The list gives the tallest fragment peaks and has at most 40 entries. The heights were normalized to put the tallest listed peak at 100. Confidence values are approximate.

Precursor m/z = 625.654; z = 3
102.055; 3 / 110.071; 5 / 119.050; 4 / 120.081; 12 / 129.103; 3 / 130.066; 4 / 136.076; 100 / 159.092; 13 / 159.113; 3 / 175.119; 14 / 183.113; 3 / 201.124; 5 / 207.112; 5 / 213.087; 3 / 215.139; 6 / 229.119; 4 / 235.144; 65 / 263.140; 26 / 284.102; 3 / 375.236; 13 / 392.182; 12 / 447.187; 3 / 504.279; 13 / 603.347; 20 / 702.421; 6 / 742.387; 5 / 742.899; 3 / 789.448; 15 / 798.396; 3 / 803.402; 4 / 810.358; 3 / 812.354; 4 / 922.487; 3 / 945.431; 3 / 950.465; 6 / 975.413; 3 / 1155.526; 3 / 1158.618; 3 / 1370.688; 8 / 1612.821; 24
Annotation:
175.119  y1
375.236  y3
504.279  y4
603.347  y5
702.421  y6
789.448  y7
1370.688  y12
742.387  y13^2
1612.821  y14
263.140  b2
392.182  b3
810.358  b7
798.396  y14-17^2
1155.526  b10-18
235.144  a2
183.113  int IS-18
201.124  int IS
229.119  int VE
102.055  immonium E
136.076  immonium Y
Hits:
* YVELPDAYISVVESLR + a sodium ion in place of a proton (+21.982 Da) (site open): 90%
From protein: CTP synthase (pyrG, P13242)
Observed mass: 1873.940 Da

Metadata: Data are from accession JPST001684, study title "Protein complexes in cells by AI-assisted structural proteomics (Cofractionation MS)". Sample from Bacillus subtilis subsp. subtilis str. 168. The sample: strain: 168. The digesting enzyme was trypsin. The mass spectrometer was Q Exactive.